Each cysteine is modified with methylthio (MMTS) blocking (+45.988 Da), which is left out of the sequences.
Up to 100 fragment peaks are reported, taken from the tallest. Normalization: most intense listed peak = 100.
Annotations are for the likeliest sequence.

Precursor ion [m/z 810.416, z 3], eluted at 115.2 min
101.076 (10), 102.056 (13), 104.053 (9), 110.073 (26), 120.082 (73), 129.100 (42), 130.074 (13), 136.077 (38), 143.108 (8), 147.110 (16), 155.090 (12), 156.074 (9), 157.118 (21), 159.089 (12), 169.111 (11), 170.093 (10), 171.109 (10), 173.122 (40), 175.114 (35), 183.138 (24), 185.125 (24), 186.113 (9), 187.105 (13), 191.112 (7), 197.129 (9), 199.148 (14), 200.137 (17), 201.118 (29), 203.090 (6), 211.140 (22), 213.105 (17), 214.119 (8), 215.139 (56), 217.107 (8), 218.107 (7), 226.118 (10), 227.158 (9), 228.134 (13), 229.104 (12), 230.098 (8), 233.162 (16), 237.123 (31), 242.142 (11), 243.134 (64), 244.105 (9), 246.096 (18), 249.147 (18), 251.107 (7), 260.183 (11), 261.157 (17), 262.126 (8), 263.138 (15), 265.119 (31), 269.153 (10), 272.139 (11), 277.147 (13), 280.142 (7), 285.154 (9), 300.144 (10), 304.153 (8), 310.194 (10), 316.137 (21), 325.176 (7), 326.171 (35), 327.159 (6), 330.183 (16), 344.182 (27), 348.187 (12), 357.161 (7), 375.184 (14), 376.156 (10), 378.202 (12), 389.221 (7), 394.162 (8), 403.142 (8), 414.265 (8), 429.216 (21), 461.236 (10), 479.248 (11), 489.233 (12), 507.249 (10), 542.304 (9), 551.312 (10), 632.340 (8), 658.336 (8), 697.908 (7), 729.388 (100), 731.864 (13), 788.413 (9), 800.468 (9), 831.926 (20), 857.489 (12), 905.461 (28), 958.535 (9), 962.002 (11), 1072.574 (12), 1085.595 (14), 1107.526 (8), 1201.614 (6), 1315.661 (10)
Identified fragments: y6 632.34 | y7 729.39 | y8 857.49 | y9 958.54 | y10 1072.57 | y11 1201.61 | y12 1315.66 | y12++ 658.34 | y13++ 731.86 | y14++ 788.41 | y15++ 831.93 | y16++ 905.46 | y17++ 962.00 | b2 243.13 | b3 344.18 | b4 507.25 | b3-H2O 326.17 | b4-H2O 489.23 | a2 215.14 | a4 479.25 | int TYI 378.20 | int ETY 394.16 | imm. E 102.06 | imm. F 120.08 | imm. Y 136.08
Rank 1: IETYIFSLFNENTKPGSIAER
How sure: secure, 99%
Mods: none
Molecular formula: C110H169N27O35
Theoretical neutral mass: 2428.2274 Da
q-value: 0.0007

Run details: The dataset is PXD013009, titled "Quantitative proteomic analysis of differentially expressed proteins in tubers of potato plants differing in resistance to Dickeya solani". Species: Solanum tuberosum. Proteins were proteolysed with trypsin. Instrument = Q Exactive.